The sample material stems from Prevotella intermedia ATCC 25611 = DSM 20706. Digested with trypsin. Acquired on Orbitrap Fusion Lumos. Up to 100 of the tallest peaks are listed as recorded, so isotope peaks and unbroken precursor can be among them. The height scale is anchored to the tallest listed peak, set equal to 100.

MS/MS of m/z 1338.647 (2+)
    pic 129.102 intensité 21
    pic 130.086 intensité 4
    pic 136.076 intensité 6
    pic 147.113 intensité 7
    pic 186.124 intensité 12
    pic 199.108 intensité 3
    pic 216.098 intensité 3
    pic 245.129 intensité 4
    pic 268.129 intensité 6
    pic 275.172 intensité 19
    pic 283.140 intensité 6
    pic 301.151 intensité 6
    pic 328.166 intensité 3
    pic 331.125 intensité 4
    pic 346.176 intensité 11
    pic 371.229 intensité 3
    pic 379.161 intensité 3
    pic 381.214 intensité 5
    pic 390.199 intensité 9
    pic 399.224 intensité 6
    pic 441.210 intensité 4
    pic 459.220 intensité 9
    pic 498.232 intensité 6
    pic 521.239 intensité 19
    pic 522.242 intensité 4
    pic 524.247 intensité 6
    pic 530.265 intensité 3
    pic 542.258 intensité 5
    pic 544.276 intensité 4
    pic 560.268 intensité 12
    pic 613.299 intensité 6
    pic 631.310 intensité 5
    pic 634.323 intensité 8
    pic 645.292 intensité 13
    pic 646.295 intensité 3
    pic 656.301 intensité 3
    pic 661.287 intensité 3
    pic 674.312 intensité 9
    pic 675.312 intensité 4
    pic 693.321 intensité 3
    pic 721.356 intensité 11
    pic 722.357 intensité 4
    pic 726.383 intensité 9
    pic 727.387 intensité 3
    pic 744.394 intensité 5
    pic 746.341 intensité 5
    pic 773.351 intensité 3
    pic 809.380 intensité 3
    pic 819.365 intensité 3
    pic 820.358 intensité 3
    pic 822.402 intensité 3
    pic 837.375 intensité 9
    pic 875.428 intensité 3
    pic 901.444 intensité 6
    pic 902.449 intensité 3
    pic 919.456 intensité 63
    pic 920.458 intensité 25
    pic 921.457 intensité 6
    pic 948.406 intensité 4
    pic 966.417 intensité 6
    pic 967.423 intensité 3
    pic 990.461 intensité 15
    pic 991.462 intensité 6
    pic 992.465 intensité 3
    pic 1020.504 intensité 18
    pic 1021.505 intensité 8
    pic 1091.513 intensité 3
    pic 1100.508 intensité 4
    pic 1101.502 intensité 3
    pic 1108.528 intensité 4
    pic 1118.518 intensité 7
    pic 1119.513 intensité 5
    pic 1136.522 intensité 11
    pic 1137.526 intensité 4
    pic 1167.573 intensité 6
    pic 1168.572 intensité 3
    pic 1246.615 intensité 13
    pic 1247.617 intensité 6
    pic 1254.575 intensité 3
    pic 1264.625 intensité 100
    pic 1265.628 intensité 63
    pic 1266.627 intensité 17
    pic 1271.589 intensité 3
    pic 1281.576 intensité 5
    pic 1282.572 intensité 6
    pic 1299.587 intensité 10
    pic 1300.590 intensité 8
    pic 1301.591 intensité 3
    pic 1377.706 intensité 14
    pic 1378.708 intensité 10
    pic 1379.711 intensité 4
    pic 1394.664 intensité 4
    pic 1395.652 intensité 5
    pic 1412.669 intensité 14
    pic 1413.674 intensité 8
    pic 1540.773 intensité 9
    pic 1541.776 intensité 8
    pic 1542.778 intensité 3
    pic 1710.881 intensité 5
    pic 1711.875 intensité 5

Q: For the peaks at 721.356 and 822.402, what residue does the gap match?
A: Difference 101.046, in line with threonine (T) (residue mass 101.048).

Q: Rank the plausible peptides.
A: ASDGKTNYEGLYIPFTPTSIMDGAK (secure, 99%)

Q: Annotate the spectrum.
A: 129.10: y1-H2O; 130.09: y1-NH3; 136.08: immonium Y; 147.11: y1; 186.12: internal GK; 199.11: internal TP; 216.10: internal TN; 245.13: internal PF; 275.17: y3; 301.15: internal DGK; 328.17: internal PFT-H2O; 331.13: b4; 346.18: internal PFT; 379.16: internal TNY; 390.20: y4; 399.22: internal PTSI; 441.21: b5-H2O; 459.22: b5; 521.24: y5; 522.24: y5 isotope; 530.27: internal PTSIM; 542.26: b6-H2O; 544.28: internal PFTPT; 560.27: b6; 631.31: internal PFTPTS; 634.32: y6; 645.29: internal PTSIMD; 646.30: internal PTSIMD isotope; 656.30: b7-H2O; 674.31: b7; 675.31: b7 isotope; 721.36: y7; 722.36: y7 isotope; 809.38: a8; 819.37: b8-H2O; 822.40: y8; 837.38: b8; 901.44: y9-H2O; 902.45: y9-H2O isotope; 919.46: y9; 920.46: y9 isotope; 921.46: y9 2nd isotope; 948.41: b9-H2O; 966.42: b9; 967.42: b9 isotope; 1020.50: y10; 1021.51: y10 isotope; 1108.53: a11; 1118.52: b11-H2O; 1119.51: b11-H2O isotope; 1136.52: b11; 1137.53: b11 isotope; 1167.57: y11; 1168.57: y11 isotope; 1246.62: y12-H2O; 1247.62: y12-H2O isotope; 1264.63: y12; 1265.63: y12 isotope; 1266.63: y12 2nd isotope; 1271.59: a12; 1281.58: b12-H2O; 1282.57: b12-H2O isotope; 1299.59: b12; 1300.59: b12 isotope; 1301.59: b12 2nd isotope; 1377.71: y13; 1378.71: y13 isotope; 1379.71: y13 2nd isotope; 1394.66: b13-H2O; 1395.65: b13-NH3; 1412.67: b13; 1413.67: b13 isotope; 1540.77: y14; 1541.78: y14 isotope; 1542.78: y14 2nd isotope; 1710.88: y16; 1711.88: y16 isotope

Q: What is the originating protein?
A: Trypsin (CTM58_04345, A0A2M8TTV5), residues 844 to 868 (shared; other genes: 11).